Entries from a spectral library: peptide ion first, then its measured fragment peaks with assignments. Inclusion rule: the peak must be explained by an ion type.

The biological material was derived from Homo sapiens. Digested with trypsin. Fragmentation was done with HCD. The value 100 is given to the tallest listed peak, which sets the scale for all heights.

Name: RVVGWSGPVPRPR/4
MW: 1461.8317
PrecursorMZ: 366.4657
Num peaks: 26
112.09 12 imm. R-NH3
120.08 18 b2-NH3^2+
127.09 10 int(GP-CO)
155.08 19 int(GP)
157.11 10 y1-H2O
159.09 100 imm. W
169.13 32 int(PV-CO)
175.12 20 y1
197.13 12 int(PV)
228.18 18 a2
242.11 11 int(SGP)
256.18 30 b2
263.17 15 y4^2+
272.17 14 y2
327.25 18 a3
355.25 19 b3
361.23 18 y6^2+
384.27 17 a4
389.74 36 y7^2+
412.27 74 b4
433.25 73 y8^2+
508.30 53 y4-NH3
525.33 31 y4
570.35 12 a5
595.33 9 y11-H2O^2+
598.35 9 b5
Estimated confidence: very high

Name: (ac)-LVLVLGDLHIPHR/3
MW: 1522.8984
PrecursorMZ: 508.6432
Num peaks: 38
110.07 5 imm. H
128.11 5 a1
156.10 3 b1
158.09 1 y1-NH3
175.12 23 y1
185.17 30 int(VL-CO)
213.16 20 int(VL)
223.16 5 int(LH-CO)
227.18 1 a2
235.12 5 int(PH)
251.15 13 int(LH)
255.17 48 b2
286.14 8 int(LGD)
312.18 3 y2
312.23 2 int(VLV)
330.19 7 y5^2+
340.26 3 a3
364.24 7 int(LHI)
366.18 2 int(DLH)
368.26 26 b3
385.21 3 int(VLGD)
386.73 8 y6^2+
391.22 3 y3-H2O
392.21 4 y3-NH3
399.23 2 int(LGDL)
409.23 100 y3
423.20 8 int(GDLH)
444.25 2 y7^2+
467.33 6 b4
472.76 12 y8^2+
522.32 31 y4
529.30 17 y9^2+
578.84 9 y10^2+
659.38 24 y5
772.46 13 y6
887.49 3 y7
944.51 16 y8
1057.60 9 y9
Estimated confidence: very high

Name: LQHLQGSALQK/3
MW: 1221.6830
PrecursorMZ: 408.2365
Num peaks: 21
110.07 74 imm. H
129.10 67 y1-H2O
130.09 47 y1-NH3
147.11 53 y1
225.12 14 b2-NH3
242.15 34 b2
257.16 31 y2-H2O
258.15 68 y2-NH3
275.17 34 y2
361.20 38 b3-H2O
362.18 41 b3-NH3
379.21 100 b3
388.26 35 y3
459.30 34 y4
507.27 10 int(QHLQ)
546.33 22 y5
603.35 75 y6
714.38 46 y7-NH3
731.41 10 y7
817.43 18 b8-H2O
844.49 21 y8
Estimated confidence: very high